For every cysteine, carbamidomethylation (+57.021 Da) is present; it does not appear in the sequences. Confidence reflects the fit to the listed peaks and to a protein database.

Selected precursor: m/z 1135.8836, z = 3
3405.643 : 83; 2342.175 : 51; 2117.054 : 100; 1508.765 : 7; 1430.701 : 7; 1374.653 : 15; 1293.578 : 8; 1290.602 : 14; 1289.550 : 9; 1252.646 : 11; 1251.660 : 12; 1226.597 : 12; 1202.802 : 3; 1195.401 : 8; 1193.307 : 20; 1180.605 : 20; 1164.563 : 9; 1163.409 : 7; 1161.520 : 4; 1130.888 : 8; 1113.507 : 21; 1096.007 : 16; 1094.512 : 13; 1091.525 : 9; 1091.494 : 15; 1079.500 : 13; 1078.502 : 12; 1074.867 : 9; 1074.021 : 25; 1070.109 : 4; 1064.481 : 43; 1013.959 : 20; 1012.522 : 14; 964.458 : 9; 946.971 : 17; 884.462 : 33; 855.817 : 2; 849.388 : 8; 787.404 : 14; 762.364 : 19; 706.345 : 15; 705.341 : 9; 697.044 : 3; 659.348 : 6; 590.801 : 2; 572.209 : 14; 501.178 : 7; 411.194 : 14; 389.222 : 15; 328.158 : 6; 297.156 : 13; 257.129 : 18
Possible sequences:
1. FLQQMGGSSQPQPQQQQQQAPAQPQGQGQAAK [highly likely, 90%]
PTMs: none; Theoretical neutral mass: 3404.6280 Da; Precursor error: +0.3 ppm; Bonds covered: 13 of 31; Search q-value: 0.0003; Observed mass: 3404.629 Da
Peaks accounted for:
  297.16 int. QAP
  389.22 b3
  590.80 y12 2+
  659.35 y7
  705.34 b6
  762.36 b7
  787.40 y8
  849.39 b8
  884.46 y9
  1012.52 y10
  1064.48 b10
  1161.52 b11
  1180.61 y12
  1251.66 y13
  2117.05 y20
  2342.18 y22
  3405.64 p

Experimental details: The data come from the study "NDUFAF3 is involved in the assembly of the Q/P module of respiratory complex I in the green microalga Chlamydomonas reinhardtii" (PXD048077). Sample origin: Chlamydomonas reinhardtii. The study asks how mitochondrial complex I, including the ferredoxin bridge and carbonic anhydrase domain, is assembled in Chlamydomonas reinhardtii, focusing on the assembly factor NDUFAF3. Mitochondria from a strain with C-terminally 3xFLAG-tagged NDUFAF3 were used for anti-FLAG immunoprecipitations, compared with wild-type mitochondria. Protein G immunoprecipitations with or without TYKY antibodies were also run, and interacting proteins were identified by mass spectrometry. Recorded for this sample: material: purified mitochondria; extract: immunoprecipitation eluate. For digestion, trypsin was used. Run on Q Exactive.